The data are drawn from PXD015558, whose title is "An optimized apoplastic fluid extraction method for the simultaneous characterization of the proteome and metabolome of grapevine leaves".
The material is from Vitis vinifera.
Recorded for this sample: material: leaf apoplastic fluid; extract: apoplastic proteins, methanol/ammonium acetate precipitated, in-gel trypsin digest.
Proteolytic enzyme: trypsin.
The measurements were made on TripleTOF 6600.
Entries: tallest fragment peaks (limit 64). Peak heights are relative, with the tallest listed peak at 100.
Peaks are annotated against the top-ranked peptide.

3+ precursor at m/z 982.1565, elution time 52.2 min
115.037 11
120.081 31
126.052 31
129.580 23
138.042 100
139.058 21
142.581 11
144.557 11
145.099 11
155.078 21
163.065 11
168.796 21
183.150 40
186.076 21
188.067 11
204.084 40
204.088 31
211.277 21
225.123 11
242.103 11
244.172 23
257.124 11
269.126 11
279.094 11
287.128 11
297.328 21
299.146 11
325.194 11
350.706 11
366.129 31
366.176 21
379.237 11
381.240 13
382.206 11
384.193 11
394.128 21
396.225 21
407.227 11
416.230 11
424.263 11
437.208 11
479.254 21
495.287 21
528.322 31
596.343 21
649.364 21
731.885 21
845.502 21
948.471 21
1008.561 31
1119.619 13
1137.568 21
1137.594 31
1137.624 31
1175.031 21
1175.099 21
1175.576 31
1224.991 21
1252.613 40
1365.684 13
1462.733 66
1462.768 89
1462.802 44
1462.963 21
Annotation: [(244.172, "y2+ +PK"), (528.322, "y4+ +RQ"), (845.502, "y7+ +GFI"), (1008.561, "y8+ +Y"), (1137.594, "y9+ +E"), (1252.613, "y10+ +D"), (1365.684, "y11+ +I"), (1462.768, "y12+ +P"), (731.885, "y12++"), (1175.031, "y20++"), (948.471, "y26+++"), (287.128, "b4+"), (384.193, "b5+ +P"), (596.343, "b7+ +LV"), (1119.619, "y9-H2O+"), (155.078, "b2-H2O+"), (269.126, "b4-H2O+"), (366.176, "b5-H2O+"), (479.254, "b6-H2O+"), (649.364, "b8-H2O+"), (145.099, "a2+"), (366.129, "internal-SYD"), (394.128, "internal-DYD"), (120.081, "F immonium")]
Best candidate: TAGGPLVATSYDYDAPIDEYGFIRQPK
P(correct): 90%
Elemental formula: C134H198N32O43
Calculated monoisotopic mass: 2943.4291 Da
Mass error: +6.3 ppm
Matched intensity: 40%
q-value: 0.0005
Observed mass: 2943.448 Da